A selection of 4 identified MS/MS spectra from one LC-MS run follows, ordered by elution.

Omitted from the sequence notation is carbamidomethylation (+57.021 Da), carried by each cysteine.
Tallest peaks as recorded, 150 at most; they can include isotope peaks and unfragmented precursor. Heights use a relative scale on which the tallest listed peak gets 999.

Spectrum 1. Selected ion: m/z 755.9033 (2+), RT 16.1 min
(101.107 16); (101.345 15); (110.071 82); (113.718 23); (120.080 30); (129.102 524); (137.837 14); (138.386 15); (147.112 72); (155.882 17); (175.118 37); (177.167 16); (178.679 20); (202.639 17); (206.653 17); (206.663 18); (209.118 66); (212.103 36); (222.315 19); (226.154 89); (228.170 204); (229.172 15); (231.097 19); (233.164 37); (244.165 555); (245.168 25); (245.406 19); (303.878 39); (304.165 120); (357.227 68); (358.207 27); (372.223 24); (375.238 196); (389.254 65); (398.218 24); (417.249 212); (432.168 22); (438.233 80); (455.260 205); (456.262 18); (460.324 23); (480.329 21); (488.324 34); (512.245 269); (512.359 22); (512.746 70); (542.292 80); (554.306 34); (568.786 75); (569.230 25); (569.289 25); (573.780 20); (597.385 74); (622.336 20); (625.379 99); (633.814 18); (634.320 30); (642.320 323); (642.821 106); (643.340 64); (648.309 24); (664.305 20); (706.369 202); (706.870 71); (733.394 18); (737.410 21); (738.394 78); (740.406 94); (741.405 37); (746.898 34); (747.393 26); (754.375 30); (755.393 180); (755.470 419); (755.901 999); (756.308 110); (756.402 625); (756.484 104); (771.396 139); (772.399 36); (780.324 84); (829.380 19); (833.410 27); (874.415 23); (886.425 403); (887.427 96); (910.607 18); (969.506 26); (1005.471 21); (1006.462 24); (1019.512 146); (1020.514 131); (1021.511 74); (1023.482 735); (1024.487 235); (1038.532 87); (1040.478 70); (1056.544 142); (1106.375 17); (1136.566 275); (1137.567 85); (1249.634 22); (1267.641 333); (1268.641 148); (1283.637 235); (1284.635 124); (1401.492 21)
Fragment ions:
| m/z | ion |
|---|---|
| 147.112 | y1 +K |
| 244.165 | y2 +P |
| 358.207 | y3 +N |
| 455.260 | y4 +P |
| 542.292 | y5 +S |
| 643.340 | y6 +T |
| 771.396 | y7 +Q |
| 886.425 | y8 +D |
| 1023.482 | y9 +H |
| 512.245 | y9++ |
| 1136.566 | y10 +I |
| 568.786 | y10++ |
| 1283.637 | y11 +F |
| 642.320 | y11++ |
| 706.369 | y12++ +K |
| 228.170 | b2 +VK |
| 375.238 | b3 +F |
| 488.324 | b4 +I |
| 625.379 | b5 +H |
| 740.406 | b6 +D |
| 969.506 | b8 +QT |
| 1056.544 | b9 +S |
| 1267.641 | b11 +PN |
| 634.320 | b11++ |
| 129.102 | y1-H2O |
| 226.154 | y2-H2O |
| 438.233 | y4-NH3 |
| 1005.471 | y9-H2O |
| 1006.462 | y9-NH3 |
| 633.814 | y11-NH3++ |
| 357.227 | b3-H2O |
| 1038.532 | b9-H2O |
| 1249.634 | b11-H2O |
| 460.324 | a4 |
| 597.385 | a5 |
| 746.898 | precursor-H2O++ |
| 755.901 | precursor++ |
| 212.103 | int(PN) |
| 389.254 | int(KFI) |
| 398.218 | int(FIH) |
| 432.168 | int(DQTS) |
| 101.107 | immonium K |
| 110.071 | immonium H |
| 120.080 | immonium F |
| 229.172 | b2 M+1 |
| 245.168 | y2 M+1 |
| 456.262 | y4 M+1 |
| 512.746 | y9++ M+1 |
| 569.289 | y10++ M+1 |
| 642.821 | y11++ M+1 |
| 706.870 | y12++ M+1 |
| 741.405 | b6 M+1 |
| 747.393 | precursor-H2O++ M+1 |
| 756.402 | precursor++ M+1 |
| 772.399 | y7 M+1 |
| 887.427 | y8 M+1 |
| 1024.487 | y9 M+1 |
| 1137.567 | y10 M+1 |
| 1268.641 | b11 M+1 |
| 1284.635 | y11 M+1 |
Leading candidate: VKFIHDQTSPNPK
Assignment confidence: confident
Other possibilities: -
Modifications: none | Molecular formula: C68H107N19O20 | Cleavages seen: 12 of 12 | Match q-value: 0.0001 | Taxon: Homo sapiens | Precursor neutral mass: 1509.792 Da | Residues whose order the peaks leave open: none

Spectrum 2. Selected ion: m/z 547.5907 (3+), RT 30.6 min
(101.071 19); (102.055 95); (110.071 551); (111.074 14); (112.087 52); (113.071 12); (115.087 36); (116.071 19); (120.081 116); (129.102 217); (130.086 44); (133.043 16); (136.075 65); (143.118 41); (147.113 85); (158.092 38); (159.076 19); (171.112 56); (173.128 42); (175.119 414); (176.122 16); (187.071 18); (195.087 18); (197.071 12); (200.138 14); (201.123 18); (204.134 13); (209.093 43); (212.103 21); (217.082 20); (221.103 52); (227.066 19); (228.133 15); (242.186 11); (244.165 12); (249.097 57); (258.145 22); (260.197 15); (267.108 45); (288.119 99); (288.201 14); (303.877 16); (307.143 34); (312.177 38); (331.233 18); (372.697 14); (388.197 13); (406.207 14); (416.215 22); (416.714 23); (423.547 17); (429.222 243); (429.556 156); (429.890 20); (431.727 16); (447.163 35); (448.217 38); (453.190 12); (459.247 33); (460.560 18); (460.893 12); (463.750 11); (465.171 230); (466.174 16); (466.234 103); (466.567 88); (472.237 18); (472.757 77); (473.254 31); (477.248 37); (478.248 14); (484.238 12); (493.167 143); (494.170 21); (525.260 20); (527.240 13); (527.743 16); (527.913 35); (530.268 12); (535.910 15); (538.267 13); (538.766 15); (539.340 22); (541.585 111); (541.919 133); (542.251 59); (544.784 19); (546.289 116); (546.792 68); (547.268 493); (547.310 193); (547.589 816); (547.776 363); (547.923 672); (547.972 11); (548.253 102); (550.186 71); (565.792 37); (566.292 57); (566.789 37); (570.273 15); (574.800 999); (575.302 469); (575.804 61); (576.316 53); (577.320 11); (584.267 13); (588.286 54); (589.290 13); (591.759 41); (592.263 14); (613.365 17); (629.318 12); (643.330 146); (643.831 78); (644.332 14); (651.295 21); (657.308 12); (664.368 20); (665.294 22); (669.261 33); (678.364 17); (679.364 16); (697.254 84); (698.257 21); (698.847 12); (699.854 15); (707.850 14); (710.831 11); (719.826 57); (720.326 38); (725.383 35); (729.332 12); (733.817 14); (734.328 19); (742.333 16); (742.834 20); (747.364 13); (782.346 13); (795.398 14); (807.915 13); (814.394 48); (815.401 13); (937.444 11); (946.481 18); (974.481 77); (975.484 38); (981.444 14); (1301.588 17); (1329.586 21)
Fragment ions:
| m/z | ion |
|---|---|
| 175.119 | y1 +R |
| 312.177 | y2 +H |
| 459.247 | y3 +F |
| 588.286 | y4 +E |
| 372.697 | y5++ +R |
| 416.215 | y6++ +S |
| 472.757 | y7++ +I |
| 574.800 | y9++ +GF |
| 643.330 | y10++ +H |
| 429.222 | y10+++ |
| 707.850 | y11++ +E |
| 472.237 | y11+++ |
| 227.066 | b2 +[Gln->pyro-Glu]-QD |
| 493.167 | b4 +EH |
| 550.186 | b5 +G |
| 697.254 | b6 +F |
| 527.240 | b9++ +ISR |
| 591.759 | b10++ +E |
| 1329.586 | b11 +F |
| 665.294 | b11++ |
| 733.817 | b12++ +H |
| 158.092 | y1-NH3 |
| 570.273 | y4-H2O |
| 814.394 | y6-NH3 |
| 463.750 | y7-H2O++ |
| 565.792 | y9-H2O++ |
| 566.292 | y9-NH3++ |
| 698.847 | y11-H2O++ |
| 465.171 | a4 |
| 669.261 | a6 |
| 1301.588 | a11 |
| 541.585 | precursor-H2O+++ |
| 541.919 | precursor-NH3+++ |
| 547.589 | precursor+++ |
| 173.128 | int(IS-CO) |
| 195.087 | int(HG) |
| 201.123 | int(IS) |
| 249.097 | int(EH-H2O) |
| 267.108 | int(EH) |
| 101.071 | immonium Q |
| 102.055 | immonium E |
| 110.071 | immonium H |
| 112.087 | immonium R-NH3 |
| 120.081 | immonium F |
| 111.074 | immonium H M+1 |
| 176.122 | y1 M+1 |
| 416.714 | y6++ M+1 |
| 429.556 | y10+++ M+1 |
| 429.890 | y10+++ M+2 |
| 466.174 | a4 M+1 |
| 473.254 | y7++ M+1 |
| 494.170 | b4 M+1 |
| 527.743 | b9++ M+1 |
| 542.251 | precursor-NH3+++ M+1 |
| 547.923 | precursor+++ M+1 |
| 548.253 | precursor+++ M+2 |
| 566.789 | y9-NH3++ M+1 |
| 575.302 | y9++ M+1 |
| 575.804 | y9++ M+2 |
| 589.290 | y4 M+1 |
| 592.263 | b10++ M+1 |
| 643.831 | y10++ M+1 |
| 644.332 | y10++ M+2 |
| 698.257 | b6 M+1 |
| 815.401 | y6-NH3 M+1 |
Leading candidate: [Gln->pyro-Glu]-QDEHGFISREFHR
Assignment confidence: confident
Other possibilities: -
Modifications: cyclisation to pyroglutamate on the N-terminus | Molecular formula: C72H101N23O22 | Cleavages seen: 11 of 12 | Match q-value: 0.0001 | Taxon: Homo sapiens | Precursor neutral mass: 1639.750 Da | Residues whose order the peaks leave open: Q1-D2

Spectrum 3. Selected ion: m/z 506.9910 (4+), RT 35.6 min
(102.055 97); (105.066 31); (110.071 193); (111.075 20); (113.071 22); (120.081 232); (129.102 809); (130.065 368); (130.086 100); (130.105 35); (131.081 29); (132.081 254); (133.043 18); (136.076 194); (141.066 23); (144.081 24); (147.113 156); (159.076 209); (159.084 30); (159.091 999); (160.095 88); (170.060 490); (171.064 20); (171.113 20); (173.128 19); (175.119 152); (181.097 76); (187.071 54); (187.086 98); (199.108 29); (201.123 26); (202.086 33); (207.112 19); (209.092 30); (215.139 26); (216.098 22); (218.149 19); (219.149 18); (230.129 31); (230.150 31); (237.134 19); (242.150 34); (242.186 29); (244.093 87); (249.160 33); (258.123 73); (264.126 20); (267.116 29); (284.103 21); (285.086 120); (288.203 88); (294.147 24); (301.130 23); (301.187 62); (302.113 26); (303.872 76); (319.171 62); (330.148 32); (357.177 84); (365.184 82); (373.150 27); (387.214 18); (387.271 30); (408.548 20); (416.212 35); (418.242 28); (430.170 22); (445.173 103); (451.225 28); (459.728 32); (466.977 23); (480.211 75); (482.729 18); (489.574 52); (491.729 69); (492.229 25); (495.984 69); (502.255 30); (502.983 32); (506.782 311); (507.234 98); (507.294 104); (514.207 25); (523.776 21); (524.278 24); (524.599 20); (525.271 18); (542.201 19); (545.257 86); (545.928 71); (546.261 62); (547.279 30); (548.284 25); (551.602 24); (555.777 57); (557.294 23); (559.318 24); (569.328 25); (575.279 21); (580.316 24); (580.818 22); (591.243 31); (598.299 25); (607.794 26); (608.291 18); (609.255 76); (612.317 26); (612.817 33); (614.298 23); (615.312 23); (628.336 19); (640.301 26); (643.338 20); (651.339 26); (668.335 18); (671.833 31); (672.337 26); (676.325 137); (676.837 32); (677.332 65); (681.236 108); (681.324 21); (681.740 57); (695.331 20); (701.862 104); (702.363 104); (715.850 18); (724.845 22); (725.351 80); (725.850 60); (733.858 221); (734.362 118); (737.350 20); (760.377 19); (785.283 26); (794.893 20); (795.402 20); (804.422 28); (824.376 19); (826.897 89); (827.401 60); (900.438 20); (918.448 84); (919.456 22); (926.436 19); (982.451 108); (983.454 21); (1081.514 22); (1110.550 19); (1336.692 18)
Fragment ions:
| m/z | ion |
|---|---|
| 147.113 | y1 +K |
| 294.147 | y2 +M[Oxidation] |
| 365.184 | y3 +A |
| 480.211 | y4 +D |
| 609.255 | y5 +E |
| 737.350 | y6 +K |
| 824.376 | y7 +S |
| 982.451 | y9 +GT |
| 491.729 | y9++ |
| 1110.550 | y10 +K |
| 555.777 | y10++ |
| 612.317 | y11++ +L |
| 408.548 | y11+++ |
| 676.837 | y12++ +E |
| 733.858 | y13++ +N |
| 489.574 | y13+++ |
| 826.897 | y14++ +W |
| 551.602 | y14+++ |
| 575.279 | y15+++ +A |
| 302.113 | b2 +WD |
| 373.150 | b3 +A |
| 129.102 | y1-H2O |
| 130.086 | y1-NH3 |
| 230.150 | y2-CH4SO |
| 301.187 | y3-CH4SO |
| 416.212 | y4-CH4SO |
| 545.257 | y5-CH4SO |
| 591.243 | y5-H2O |
| 760.377 | y7-CH4SO |
| 918.448 | y9-CH4SO |
| 459.728 | y9-CH4SO++ |
| 482.729 | y9-H2O++ |
| 523.776 | y10-CH4SO++ |
| 580.316 | y11-CH4SO++ |
| 668.335 | y12-NH3++ |
| 701.862 | y13-CH4SO++ |
| 724.845 | y13-H2O++ |
| 725.351 | y13-NH3++ |
| 284.103 | b2-H2O |
| 785.283 | b6-NH3 |
| 357.177 | int(NEL) |
| 430.170 | int(WNE) |
| 102.055 | immonium E |
| 159.091 | immonium W |
| 130.105 | y1-H2O M+1 |
| 160.095 | immonium W M+1 |
| 492.229 | y9++ M+1 |
| 524.278 | y10-CH4SO++ M+1 |
| 546.261 | y5-CH4SO M+1 |
| 580.818 | y11-CH4SO++ M+1 |
| 612.817 | y11++ M+1 |
| 702.363 | y13-CH4SO++ M+1 |
| 725.850 | y13-NH3++ M+1 |
| 734.362 | y13++ M+1 |
| 827.401 | y14++ M+1 |
| 919.456 | y9-CH4SO M+1 |
| 983.454 | y9 M+1 |
Leading candidate: WDAWNELKGTSKEDAM[Oxidation]K
Assignment confidence: confident
Other possibilities: -
Modifications: oxidation on M16 | Molecular formula: C88H133N23O30S | Cleavages seen: 14 of 16 | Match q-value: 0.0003 | Taxon: Homo sapiens | Precursor neutral mass: 2023.935 Da | Residues whose order the peaks leave open: W1-D2, G9-T10

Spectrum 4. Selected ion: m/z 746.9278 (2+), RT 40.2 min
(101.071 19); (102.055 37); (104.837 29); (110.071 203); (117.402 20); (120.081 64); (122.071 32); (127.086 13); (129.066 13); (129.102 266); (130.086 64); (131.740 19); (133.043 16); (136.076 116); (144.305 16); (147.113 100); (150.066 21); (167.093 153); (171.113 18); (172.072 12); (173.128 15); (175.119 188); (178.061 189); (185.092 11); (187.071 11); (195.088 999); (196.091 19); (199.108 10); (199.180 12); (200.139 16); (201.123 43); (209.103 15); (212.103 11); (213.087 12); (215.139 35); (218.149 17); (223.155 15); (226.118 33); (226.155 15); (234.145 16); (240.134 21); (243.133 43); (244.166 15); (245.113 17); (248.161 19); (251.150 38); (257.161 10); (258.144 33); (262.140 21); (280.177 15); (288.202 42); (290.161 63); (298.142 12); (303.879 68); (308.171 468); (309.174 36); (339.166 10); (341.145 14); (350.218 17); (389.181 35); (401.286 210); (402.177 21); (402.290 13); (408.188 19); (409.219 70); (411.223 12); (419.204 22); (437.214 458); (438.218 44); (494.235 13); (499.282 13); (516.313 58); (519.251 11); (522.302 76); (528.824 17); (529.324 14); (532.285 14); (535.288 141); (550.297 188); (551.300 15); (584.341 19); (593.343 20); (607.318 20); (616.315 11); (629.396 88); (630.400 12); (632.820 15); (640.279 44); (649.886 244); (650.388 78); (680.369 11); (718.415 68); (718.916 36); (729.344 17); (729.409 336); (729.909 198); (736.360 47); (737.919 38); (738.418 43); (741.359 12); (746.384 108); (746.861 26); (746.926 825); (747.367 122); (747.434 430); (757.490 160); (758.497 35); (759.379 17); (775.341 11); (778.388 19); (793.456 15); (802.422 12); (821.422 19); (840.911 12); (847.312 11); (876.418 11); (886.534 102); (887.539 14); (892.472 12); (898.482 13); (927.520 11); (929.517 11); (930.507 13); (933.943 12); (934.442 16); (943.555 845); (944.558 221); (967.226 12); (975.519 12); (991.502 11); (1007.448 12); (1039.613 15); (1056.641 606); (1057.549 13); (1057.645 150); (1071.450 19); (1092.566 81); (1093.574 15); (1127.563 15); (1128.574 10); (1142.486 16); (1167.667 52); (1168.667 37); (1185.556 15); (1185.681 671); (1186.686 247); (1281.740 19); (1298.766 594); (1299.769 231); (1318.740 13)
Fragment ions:
| m/z | ion |
|---|---|
| 175.119 | y1 +R |
| 288.202 | y2 +I |
| 401.286 | y3 +I |
| 516.313 | y4 +D |
| 629.396 | y5 +L |
| 757.490 | y6 +K |
| 886.534 | y7 +E |
| 943.555 | y8 +G |
| 1056.641 | y9 +I |
| 528.824 | y9++ |
| 1185.681 | y10 +E |
| 593.343 | y10++ |
| 1298.766 | y11 +L |
| 649.886 | y11++ |
| 718.415 | y12++ +H |
| 195.088 | b2 +GH |
| 308.171 | b3 +L |
| 437.214 | b4 +E |
| 550.297 | b5 +I |
| 607.318 | b6 +G |
| 736.360 | b7 +E |
| 1092.566 | b10 +KLD |
| 1318.740 | b12 +II |
| 499.282 | y4-NH3 |
| 1039.613 | y9-NH3 |
| 1167.667 | y10-H2O |
| 584.341 | y10-H2O++ |
| 1281.740 | y11-NH3 |
| 290.161 | b3-H2O |
| 419.204 | b4-H2O |
| 532.285 | b5-H2O |
| 167.093 | a2 |
| 280.177 | a3 |
| 409.219 | a4 |
| 522.302 | a5 |
| 737.919 | precursor-H2O++ |
| 738.418 | precursor-NH3++ |
| 746.926 | precursor++ |
| 171.113 | int(IG) |
| 187.071 | int(GE) |
| 215.139 | int(LE-CO) |
| 223.155 | int(HL-CO) |
| 240.134 | int(EK-H2O) |
| 243.133 | int(LE) |
| 251.150 | int(HL) |
| 258.144 | int(EK) |
| 102.055 | immonium E |
| 110.071 | immonium H |
| 196.091 | b2 M+1 |
| 309.174 | b3 M+1 |
| 402.290 | y3 M+1 |
| 438.218 | b4 M+1 |
| 529.324 | y9++ M+1 |
| 551.300 | b5 M+1 |
| 630.400 | y5 M+1 |
| 650.388 | y11++ M+1 |
| 718.916 | y12++ M+1 |
| 747.434 | precursor++ M+1 |
| 758.497 | y6 M+1 |
| 887.539 | y7 M+1 |
| 944.558 | y8 M+1 |
| 1057.645 | y9 M+1 |
| 1093.574 | b10 M+1 |
| 1168.667 | y10-H2O M+1 |
| 1186.686 | y10 M+1 |
| 1299.769 | y11 M+1 |
Leading candidate: GHLEIGEKLDIIR
Assignment confidence: confident
Other possibilities: -
Modifications: none | Molecular formula: C66H113N19O20 | Cleavages seen: 12 of 12 | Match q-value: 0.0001 | Taxon: Homo sapiens | Precursor neutral mass: 1491.841 Da | Residues whose order the peaks leave open: none

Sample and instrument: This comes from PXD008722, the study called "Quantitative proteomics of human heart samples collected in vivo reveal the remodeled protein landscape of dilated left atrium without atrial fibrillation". This one is from Homo sapiens. Recorded for this sample: material: right atrium biopsy; clinical group: mitral valve regurgitation; fraction: 4. Digestion protease: trypsin. Instrument: Q Exactive (fragmentation by HCD).